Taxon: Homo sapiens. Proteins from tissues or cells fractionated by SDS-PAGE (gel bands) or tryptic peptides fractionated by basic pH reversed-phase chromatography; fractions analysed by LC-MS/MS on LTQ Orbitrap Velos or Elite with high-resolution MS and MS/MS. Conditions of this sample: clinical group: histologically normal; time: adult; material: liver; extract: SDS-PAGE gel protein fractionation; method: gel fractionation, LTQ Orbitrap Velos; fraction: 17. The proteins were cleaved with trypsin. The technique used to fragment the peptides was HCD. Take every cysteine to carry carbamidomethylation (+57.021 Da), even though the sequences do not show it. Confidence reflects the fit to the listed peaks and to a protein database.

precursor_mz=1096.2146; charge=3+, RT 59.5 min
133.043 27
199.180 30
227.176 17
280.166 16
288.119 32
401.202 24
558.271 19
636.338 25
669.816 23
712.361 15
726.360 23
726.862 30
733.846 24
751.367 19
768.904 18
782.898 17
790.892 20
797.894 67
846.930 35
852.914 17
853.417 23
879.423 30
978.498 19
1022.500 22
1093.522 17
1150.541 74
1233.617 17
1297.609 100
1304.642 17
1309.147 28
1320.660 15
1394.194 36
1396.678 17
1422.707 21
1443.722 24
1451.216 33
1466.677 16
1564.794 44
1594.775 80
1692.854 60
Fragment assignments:
133.043  immonium C(cam)
199.180  a2
227.176  b2
558.271  b6
636.338  y6
726.360  b14^2
726.862  b14^2 M+1
751.367  y7
782.898  b15^2
797.894  y15^2
846.930  b16^2
852.914  y16-H2O^2
853.417  y16-NH3^2
879.423  y8
978.498  y9
1093.522  y10
1150.541  y11
1233.617  y12-CH4SO
1297.609  y12
1304.642  b13
1396.678  y13
1564.794  b15
1594.775  y15
1692.854  b16
Interpretation: LLCGGGIAADRGYFIQPTVFGDVQDGM(ox)TIAK
Confidence: 0.90
Elemental formula: C145H228N38O45S2; Calculated mass: 3285.6162 Da; Precursor error: +1.7 ppm; Intensity explained: 69%; Protein: Aldehyde dehydrogenase, mitochondrial (ALDH2, P05091); Residues: 384-414